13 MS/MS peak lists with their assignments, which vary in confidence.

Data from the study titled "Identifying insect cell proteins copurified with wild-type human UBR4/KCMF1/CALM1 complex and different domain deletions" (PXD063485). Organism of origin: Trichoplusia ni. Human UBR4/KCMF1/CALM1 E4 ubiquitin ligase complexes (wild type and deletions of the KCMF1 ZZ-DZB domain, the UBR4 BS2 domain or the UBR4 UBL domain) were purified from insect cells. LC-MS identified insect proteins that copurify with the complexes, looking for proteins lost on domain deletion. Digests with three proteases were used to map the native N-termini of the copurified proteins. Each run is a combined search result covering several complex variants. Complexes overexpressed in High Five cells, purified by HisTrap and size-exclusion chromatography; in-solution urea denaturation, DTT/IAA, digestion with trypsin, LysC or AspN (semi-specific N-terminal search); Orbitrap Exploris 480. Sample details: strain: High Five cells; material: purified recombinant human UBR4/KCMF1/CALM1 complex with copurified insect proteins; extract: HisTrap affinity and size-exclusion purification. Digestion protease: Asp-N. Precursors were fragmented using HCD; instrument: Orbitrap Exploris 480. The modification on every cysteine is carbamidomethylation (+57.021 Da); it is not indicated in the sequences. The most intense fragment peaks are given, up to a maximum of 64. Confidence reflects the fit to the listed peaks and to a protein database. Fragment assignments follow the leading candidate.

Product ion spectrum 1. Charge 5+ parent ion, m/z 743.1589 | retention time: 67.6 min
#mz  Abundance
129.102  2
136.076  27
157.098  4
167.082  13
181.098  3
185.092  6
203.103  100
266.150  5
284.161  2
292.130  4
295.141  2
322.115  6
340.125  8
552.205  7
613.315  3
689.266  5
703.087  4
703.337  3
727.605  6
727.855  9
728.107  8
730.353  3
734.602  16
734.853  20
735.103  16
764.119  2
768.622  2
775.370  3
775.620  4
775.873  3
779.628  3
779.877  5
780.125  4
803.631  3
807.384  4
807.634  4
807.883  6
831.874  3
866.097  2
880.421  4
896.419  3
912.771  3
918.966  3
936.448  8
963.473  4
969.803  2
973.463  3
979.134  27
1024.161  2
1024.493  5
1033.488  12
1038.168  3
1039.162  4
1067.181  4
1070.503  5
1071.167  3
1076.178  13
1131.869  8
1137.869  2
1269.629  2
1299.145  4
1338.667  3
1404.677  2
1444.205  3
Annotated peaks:
  203.103 y2
  340.125 b3
  552.205 b5
  689.266 b6
  831.874 b14^2
  912.771 b23^3
  936.448 b24^3
  979.134 b25^3
  1033.488 b26^3
  1076.178 b27^3
  185.092 y2-H2O
  284.161 y3-H2O
  322.115 b3-H2O
  292.130 int(QY)
  136.076 Y immonium
Call: DSHPDHPFTKEYHAKTNEFNRLAAQYQPSVPS
Confidence: 0.90
Share of listed intensity explained: 50% | Bonds covered: 10 of 31 | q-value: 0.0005 | Taxon: Trichoplusia ni

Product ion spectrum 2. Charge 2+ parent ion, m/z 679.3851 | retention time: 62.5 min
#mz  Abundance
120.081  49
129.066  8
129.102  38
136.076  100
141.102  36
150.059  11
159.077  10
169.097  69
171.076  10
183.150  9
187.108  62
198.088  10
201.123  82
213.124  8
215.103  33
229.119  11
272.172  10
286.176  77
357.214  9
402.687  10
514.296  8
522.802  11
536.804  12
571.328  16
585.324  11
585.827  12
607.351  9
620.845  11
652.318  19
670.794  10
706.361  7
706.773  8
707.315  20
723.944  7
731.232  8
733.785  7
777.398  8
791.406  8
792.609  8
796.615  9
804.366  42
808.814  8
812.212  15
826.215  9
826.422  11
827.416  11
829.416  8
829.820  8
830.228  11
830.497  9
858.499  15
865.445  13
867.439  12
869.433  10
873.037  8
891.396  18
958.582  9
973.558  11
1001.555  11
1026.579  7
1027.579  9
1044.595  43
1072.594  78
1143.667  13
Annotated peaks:
  286.176 y3
  357.214 y4
  830.497 y8
  958.582 y9
  1143.667 y11
  215.103 b2
  1001.555 b9
  1072.594 b10
  536.804 b10^2
  585.324 b11^2
  620.845 b12^2
  187.108 a2
  973.558 a9
  1044.595 a10
  120.081 F immonium
  585.827 b11^2 iso1
Call: DVANKRIGFAPAV
Confidence: 0.99
Share of listed intensity explained: 36% | Bonds covered: 7 of 12 | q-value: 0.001 | Taxon: Trichoplusia ni

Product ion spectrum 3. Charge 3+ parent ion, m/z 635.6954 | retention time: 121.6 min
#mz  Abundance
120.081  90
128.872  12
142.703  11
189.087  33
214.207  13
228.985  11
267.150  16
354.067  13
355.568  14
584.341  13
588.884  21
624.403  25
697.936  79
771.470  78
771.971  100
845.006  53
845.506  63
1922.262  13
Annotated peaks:
  588.884 y10^2
  624.403 y11^2
  697.936 y12^2
  771.470 y13^2
  845.006 y14^2
  189.087 a2
  120.081 F immonium
  771.971 y13^2 iso1
  845.506 y14^2 iso1
Call: DTFFFAPRPLRNLVLV
Confidence: 0.90
Share of listed intensity explained: 82% | Bonds covered: 5 of 15 | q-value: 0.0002 | Taxon: Trichoplusia ni

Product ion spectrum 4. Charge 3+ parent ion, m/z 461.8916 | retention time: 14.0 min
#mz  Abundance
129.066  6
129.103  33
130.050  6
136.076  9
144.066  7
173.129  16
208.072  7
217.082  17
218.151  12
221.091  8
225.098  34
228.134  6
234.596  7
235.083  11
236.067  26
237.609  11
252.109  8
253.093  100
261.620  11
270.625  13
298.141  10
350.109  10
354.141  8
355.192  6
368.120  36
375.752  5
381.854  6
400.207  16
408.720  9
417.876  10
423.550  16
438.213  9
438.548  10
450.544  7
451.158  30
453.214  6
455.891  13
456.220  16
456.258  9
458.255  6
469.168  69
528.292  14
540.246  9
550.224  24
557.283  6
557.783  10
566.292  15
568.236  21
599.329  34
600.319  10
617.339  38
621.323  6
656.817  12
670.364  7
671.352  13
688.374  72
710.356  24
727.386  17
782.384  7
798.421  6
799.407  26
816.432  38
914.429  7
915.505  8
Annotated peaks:
  218.151 y2
  617.339 y5
  688.374 y6
  816.432 y7
  408.720 y7^2
  915.505 y8
  458.255 y8^2
  566.292 y10^2
  423.550 y11^3
  253.093 b2
  368.120 b3
  469.168 b4
  568.236 b5
  599.329 y5-H2O
  670.364 y6-H2O
  671.352 y6-NH3
  798.421 y7-H2O
  799.407 y7-NH3
  400.207 y7-NH3^2
  557.283 y10-H2O^2
  557.783 y10-NH3^2
  350.109 b3-H2O
  451.158 b4-H2O
  550.224 b5-H2O
  225.098 a2
  540.246 a5
  455.891 p-H2O^3
  456.220 p-NH3^3
  217.082 int(DT)
  228.134 int(VQ)
  354.141 int(HDT)
  528.292 int(NREK)
Call: DHDTVQANREKA
Confidence: 0.99
Share of listed intensity explained: 69% | Bonds covered: 8 of 11 | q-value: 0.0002 | Taxon: Trichoplusia ni

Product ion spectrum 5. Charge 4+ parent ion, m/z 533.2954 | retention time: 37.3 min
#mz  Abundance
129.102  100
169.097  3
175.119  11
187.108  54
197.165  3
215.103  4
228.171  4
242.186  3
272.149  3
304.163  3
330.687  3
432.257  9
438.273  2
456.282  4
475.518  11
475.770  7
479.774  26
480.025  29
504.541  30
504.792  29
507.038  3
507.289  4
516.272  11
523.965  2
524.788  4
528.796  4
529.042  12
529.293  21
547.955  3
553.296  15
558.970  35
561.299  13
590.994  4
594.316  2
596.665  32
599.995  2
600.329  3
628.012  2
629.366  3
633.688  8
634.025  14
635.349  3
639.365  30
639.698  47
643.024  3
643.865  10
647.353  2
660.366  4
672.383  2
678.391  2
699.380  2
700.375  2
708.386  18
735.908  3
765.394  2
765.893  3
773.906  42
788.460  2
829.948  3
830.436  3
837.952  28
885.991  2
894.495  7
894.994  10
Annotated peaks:
  175.119 y1
  304.163 y2
  432.257 y3
  561.299 y4
  660.366 y5
  330.687 y5^2
  788.460 y6
  643.865 y10^2
  708.386 y11^2
  773.906 y12^2
  516.272 y12^3
  837.952 y13^2
  558.970 y13^3
  894.495 y14^2
  596.665 y14^3
  639.365 y15^3
  479.774 y15^4
  672.383 y16^3
  504.541 y16^4
  215.103 b2
  456.282 b4
  735.908 b12^2
  523.965 b13^3
  272.149 y4-H2O^2
  635.349 y10-NH3^2
  699.380 y11-H2O^2
  765.394 y12-NH3^2
  438.273 b4-H2O
  187.108 a2
  528.796 p-H2O^4
  529.042 p-NH3^4
  228.171 int(VK)
  242.186 int(KI)
  480.025 y15^4 iso1
  504.792 y16^4 iso1
  529.293 p-NH3^4 iso1
  639.698 y15^3 iso1
  765.893 y12-NH3^2 iso1
  894.994 y14^2 iso1
Call: DVKIKMENERVKVEKER
Confidence: 0.99
Share of listed intensity explained: 73% | Bonds covered: 13 of 16 | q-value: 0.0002 | Taxon: Trichoplusia ni

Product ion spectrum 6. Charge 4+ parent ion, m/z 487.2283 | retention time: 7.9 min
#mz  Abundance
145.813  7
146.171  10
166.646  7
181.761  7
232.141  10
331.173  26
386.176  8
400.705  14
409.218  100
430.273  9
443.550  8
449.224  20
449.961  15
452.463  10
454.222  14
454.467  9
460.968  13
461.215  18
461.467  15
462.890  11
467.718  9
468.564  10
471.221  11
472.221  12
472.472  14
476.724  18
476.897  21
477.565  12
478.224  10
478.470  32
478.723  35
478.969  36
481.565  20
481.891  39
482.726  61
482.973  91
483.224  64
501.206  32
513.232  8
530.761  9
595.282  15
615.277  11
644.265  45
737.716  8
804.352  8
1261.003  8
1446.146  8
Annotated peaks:
  331.173 y5^2
  530.761 y8^2
  386.176 b3
  501.206 b4
  513.232 b8-NH3^2
  482.726 p-H2O^4
  482.973 p-NH3^4
  483.224 p-NH3^4 iso1
Call: DRNDNRDRNENRERS
Confidence: 0.90
Share of listed intensity explained: 30% | Bonds covered: 4 of 14 | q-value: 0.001 | Taxon: Trichoplusia ni

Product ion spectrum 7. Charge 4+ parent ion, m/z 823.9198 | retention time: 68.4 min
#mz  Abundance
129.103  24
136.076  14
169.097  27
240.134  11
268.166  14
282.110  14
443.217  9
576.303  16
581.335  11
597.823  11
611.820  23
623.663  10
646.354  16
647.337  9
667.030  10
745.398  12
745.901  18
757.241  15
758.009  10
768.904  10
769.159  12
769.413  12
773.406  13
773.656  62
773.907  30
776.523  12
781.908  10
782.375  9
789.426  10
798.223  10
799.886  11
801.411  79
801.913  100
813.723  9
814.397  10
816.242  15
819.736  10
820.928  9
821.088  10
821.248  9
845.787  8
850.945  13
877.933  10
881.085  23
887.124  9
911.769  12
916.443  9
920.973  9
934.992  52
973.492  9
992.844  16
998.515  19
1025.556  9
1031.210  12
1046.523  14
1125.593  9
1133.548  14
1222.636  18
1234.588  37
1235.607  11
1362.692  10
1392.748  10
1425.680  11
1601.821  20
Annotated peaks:
  646.354 y5
  1046.523 y9
  1133.548 y10
  1234.588 y11
  1362.692 y12
  1601.821 y15
  801.411 y15^2
  850.945 y16^2
  934.992 y18^2
  623.663 y18^3
  647.337 y19^3
  998.515 y29^3
  773.406 y30^4
  282.110 b3-H2O
  240.134 int(APA)
  268.166 int(PAV)
  581.335 int(PPLATT)
  801.913 y15^2 iso1
Call: DSPPLATTPSKEEAPAVPAAKTSEEAAQETRL
Confidence: 0.90
Share of listed intensity explained: 42% | Bonds covered: 11 of 31 | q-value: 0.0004 | Taxon: Trichoplusia ni

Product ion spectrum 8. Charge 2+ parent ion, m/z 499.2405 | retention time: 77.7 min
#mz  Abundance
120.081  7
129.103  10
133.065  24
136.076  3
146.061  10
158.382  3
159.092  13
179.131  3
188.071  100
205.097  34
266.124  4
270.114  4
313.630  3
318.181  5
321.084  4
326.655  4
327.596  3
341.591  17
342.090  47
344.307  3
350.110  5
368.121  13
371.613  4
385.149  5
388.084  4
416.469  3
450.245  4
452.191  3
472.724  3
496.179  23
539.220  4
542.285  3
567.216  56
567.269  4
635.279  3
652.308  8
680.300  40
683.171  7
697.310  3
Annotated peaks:
  205.097 y1
  318.181 y2
  368.121 b3
  496.179 b4
  567.216 b5
  680.300 b6
  350.110 b3-H2O
  539.220 a5
  652.308 a6
  450.245 int(HQAL)
  452.191 int(DHQA)
  159.092 W immonium
Call: DDHQALIW
Confidence: 0.99
Share of listed intensity explained: 42% | Bonds covered: 5 of 7 | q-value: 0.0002 | Taxon: Trichoplusia ni

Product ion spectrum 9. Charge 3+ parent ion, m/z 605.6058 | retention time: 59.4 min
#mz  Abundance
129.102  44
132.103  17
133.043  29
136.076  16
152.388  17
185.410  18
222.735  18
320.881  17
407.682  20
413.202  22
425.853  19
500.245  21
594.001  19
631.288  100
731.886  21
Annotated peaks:
  500.245 b4
  631.288 b5
  413.202 b7^2
  133.043 C(cam) immonium
Call: DRLDMPPPPSPASSTCS
Confidence: 0.60

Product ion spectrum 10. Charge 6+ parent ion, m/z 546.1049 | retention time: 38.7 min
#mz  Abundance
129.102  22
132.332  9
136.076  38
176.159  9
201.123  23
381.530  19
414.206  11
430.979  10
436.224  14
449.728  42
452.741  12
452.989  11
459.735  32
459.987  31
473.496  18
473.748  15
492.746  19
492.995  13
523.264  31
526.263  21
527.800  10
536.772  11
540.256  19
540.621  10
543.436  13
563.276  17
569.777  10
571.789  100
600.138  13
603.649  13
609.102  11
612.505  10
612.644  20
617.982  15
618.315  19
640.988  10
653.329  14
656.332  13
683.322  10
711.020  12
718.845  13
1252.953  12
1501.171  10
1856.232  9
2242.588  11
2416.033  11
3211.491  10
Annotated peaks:
  449.728 y7^2
  523.264 y8^2
  571.789 y9^2
  381.530 y9^3
  653.329 y10^2
  718.845 y11^2
  612.644 b16^3
  656.332 b17^3
  563.276 y9-NH3^2
  136.076 Y immonium
Call: DVRAAGCFKSNKRHHAMYPFHEERTRA
Confidence: 0.60

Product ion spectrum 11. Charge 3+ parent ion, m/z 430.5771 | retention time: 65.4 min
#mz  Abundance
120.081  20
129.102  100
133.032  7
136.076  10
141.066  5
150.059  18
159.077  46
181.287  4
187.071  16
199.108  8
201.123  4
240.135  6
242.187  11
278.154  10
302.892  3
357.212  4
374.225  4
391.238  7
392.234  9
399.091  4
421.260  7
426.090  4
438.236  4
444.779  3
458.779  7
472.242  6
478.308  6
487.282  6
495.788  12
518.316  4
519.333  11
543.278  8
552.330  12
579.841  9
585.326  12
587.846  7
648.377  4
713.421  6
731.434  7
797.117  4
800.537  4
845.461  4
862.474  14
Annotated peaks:
  150.059 y1
  278.154 y2
  391.238 y3
  519.333 y4
  648.377 y5
  374.225 y6^2
  862.474 y7
  495.788 y8^2
  552.330 y9^2
  587.846 y10^2
  392.234 y10^3
  187.071 b2
  543.278 b5
  159.077 a2
  357.212 int(LKD)
  472.242 int(KDVE)
Call: DALKDVEKLKM
Confidence: 0.99
Share of listed intensity explained: 41% | Bonds covered: 10 of 10 | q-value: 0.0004 | Taxon: Trichoplusia ni

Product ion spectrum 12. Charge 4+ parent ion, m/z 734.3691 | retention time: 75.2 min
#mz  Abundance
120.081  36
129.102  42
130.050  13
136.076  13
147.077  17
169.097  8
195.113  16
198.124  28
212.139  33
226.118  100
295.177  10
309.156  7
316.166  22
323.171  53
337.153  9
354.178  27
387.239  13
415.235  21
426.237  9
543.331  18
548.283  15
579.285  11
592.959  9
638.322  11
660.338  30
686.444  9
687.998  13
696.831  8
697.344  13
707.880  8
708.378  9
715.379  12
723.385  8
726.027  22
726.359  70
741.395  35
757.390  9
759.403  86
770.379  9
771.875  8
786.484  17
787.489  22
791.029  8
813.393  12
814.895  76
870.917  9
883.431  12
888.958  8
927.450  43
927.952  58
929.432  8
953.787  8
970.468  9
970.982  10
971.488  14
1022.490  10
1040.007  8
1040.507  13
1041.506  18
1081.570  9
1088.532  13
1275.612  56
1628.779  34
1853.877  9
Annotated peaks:
  813.393 y6
  1041.506 y8
  1275.612 y10
  1628.779 y13
  814.895 y13^2
  1853.877 y15
  927.450 y15^2
  1040.007 y17^2
  1088.532 y18^2
  726.027 y18^3
  660.338 b6
  759.403 b7
  1081.570 b10
  741.395 b7-H2O
  757.390 b14-H2O^2
  316.166 int(PAF)
  323.171 int(PPQ)
  354.178 int(QPQ)
  415.235 int(PAFV)
  548.283 int(PPQPQ)
  579.285 int(PQPQQ)
  120.081 F immonium
  136.076 Y immonium
  927.952 y15^2 iso1
  1040.507 y17^2 iso1
Call: DTKPAFVPPQPQPQQPHIDREQYFA
Confidence: 0.90
Share of listed intensity explained: 53% | Bonds covered: 8 of 24 | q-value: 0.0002 | Taxon: Trichoplusia ni

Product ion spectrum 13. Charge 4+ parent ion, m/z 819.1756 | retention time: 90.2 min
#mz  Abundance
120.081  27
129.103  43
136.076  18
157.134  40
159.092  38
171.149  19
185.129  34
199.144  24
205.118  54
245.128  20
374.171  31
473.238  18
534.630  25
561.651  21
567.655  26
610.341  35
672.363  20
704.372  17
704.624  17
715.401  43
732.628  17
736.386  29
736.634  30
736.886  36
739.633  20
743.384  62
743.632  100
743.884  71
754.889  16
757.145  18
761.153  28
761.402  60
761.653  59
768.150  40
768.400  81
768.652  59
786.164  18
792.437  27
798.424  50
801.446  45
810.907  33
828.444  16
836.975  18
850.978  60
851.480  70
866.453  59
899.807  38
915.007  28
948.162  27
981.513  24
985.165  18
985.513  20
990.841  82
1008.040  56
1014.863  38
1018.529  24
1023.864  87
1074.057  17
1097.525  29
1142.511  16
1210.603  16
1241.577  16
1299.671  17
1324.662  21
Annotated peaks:
  205.118 y2
  715.401 b12^2
  801.446 b14^2
  534.630 b14^3
  850.978 b15^2
  567.655 b15^3
  915.007 b16^2
  610.341 b16^3
  1008.040 b18^2
  672.363 b18^3
  866.453 b22^3
  990.841 b25^3
  1023.864 b26^3
  792.437 b14-H2O^2
  374.171 int(PFE)
  473.238 int(PFEV)
  120.081 F immonium
  159.092 W immonium
  851.480 b15^2 iso1
Call: DAKRLIGRKFEDATVQADMKHWPFEVVS
Confidence: 0.90
Share of listed intensity explained: 37% | Bonds covered: 8 of 27 | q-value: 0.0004